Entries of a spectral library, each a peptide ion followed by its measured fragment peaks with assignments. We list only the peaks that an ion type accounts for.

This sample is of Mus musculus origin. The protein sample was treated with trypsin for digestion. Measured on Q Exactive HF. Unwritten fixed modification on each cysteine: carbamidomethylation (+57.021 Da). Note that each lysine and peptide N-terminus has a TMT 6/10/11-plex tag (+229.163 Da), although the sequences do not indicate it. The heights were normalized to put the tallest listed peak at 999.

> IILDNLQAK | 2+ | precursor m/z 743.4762
101.072 19 immonium Q
230.077 19 int(DN)
230.171 999 whole tag
315.260 258 a1
343.161 46 int(LDN)
343.255 394 b1
376.277 214 y1
428.345 49 a2
447.314 153 y2
456.246 19 int(ILDN)
456.339 224 b2
558.345 36 y3-NH3
569.424 67 b3
575.373 97 y3
684.451 227 b4
688.459 44 y4
770.496 21 a5
785.475 19 y5-NH3
798.494 139 b5
802.502 86 y5
883.587 28 a6
900.505 18 y6-NH3
911.579 47 b6
917.530 65 y6
1030.613 51 y7
1039.639 39 b7
1110.674 16 b8
1143.695 48 y8
Match probability: 0.99

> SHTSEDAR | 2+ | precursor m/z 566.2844
102.056 28 immonium E
110.072 245 immonium H
112.088 113 immonium R-NH3
158.093 142 y1-NH3
175.119 386 y1
229.130 45 y2-NH3
230.170 270 whole tag
239.115 28 int(HT)
246.156 999 y2
289.208 55 a1
317.203 108 b1
361.183 29 y3
426.267 36 a2
443.707 48 b6++
454.263 104 b2
555.313 42 b3
624.330 32 b4-H2O
771.388 46 b5
815.363 37 y7
886.410 156 b6
Match probability: 0.99

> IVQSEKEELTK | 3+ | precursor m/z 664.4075
101.072 31 immonium Q
230.171 999 whole tag
287.192 29 y3-NH3++
315.260 198 a1
343.255 287 b1
376.276 250 y1
442.324 130 b2
477.324 108 y2
570.383 82 b3
590.407 82 y3
603.383 42 y6++
657.415 35 b4
711.417 50 y8++
719.452 84 y4
757.948 26 b9++
758.456 35 b9++ iso1
775.441 57 y9++
786.460 62 b5
824.981 97 y10++
830.483 19 y5-H2O
848.493 51 y5
Match probability: 0.99

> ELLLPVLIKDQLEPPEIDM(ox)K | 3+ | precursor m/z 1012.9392
169.134 73 int(PV-CO)
197.129 114 int(PV)
227.103 73 int(EP)
230.171 877 whole tag
310.213 126 int(LPV)
324.155 43 int(EPP)
331.218 150 a1
359.213 534 b1
376.276 250 y1
444.302 121 a2
459.314 505 y2-CH4SO
472.298 627 b2
523.312 76 y2
552.268 84 int(PPEID)
557.387 133 a3
574.340 115 y3-CH4SO
585.382 999 b3
670.472 72 a4
687.426 111 y4-CH4SO
698.467 667 b4
780.558 55 int(PVLIK)
797.025 175 b10++
861.055 87 b11++
894.588 125 b6
895.587 171 int(PVLIKD)
913.522 142 y6-CH4SO
917.596 61 b12++
982.119 88 b13++
991.608 39 prec-CH4SO+++
1007.670 62 b7
1010.575 571 y7-CH4SO
1074.572 83 y7
1139.612 50 y8-CH4SO
Match probability: 0.99

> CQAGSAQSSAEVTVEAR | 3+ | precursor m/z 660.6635
101.072 305 immonium Q
158.093 222 y1-NH3
159.077 196 int(SA)
173.129 177 int(VT-CO)
175.119 629 y1
200.103 213 int(QA)
201.087 211 int(AE)
201.124 209 int(VT)
229.130 187 y2-NH3
230.171 761 whole tag
246.156 828 y2
358.173 366 y3-NH3
375.152 102 int(SSAE)
375.199 151 y3
390.202 315 b1
474.268 196 y4
518.261 817 b2
561.306 102 a3
575.316 591 y5
589.298 503 b3
646.319 808 b4
674.385 499 y6
715.341 651 b5-H2O
733.352 999 b5
776.393 180 a6
785.418 122 y7-H2O
786.375 150 b6-H2O
803.426 403 y7
804.389 442 b6
874.464 324 y8
932.446 155 b7
961.497 281 y9
1048.529 355 y10
Match probability: 0.99